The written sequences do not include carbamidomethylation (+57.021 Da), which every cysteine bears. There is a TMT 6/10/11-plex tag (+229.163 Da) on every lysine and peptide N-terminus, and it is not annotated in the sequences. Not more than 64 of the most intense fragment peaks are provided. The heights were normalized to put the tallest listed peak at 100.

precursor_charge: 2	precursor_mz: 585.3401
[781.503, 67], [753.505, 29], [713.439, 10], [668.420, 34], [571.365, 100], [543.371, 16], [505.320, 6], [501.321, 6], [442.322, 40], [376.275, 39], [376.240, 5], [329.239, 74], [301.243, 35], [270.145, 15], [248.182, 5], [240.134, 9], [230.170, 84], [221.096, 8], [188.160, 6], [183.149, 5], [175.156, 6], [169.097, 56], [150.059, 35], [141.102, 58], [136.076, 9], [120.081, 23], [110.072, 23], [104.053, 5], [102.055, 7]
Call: VIEPLPAAM
Probability: 99%
Mods: only the fixed ones | Calculated mass: 1168.6729 Da | Precursor mass error: -6.2 ppm | Share of listed intensity explained: 80% | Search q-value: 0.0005 | Protein match: ferroxidase (cp, Q7ZU12) | Protein positions: 514-522 | Organism: Danio rerio | Precursor neutral mass: 1168.666 Da
Labelled peaks:
  150.06 y1
  221.10 y2
  329.24 b1
  442.32 b2
  571.37 b3
  668.42 b4
  781.50 b5
  301.24 a1
  543.37 a3
  753.51 a5
  141.10 internal PA-CO
  169.10 internal PA
  240.13 internal PAA
  102.06 imm(E)
  104.05 imm(M)
  230.17 tag ion

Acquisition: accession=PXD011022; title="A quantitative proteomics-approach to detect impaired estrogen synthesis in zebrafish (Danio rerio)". Source species: Danio rerio. Recorded for this sample: material: testis; time: 21 days exposure. The protease here was trypsin. The spectra were recorded on Q Exactive.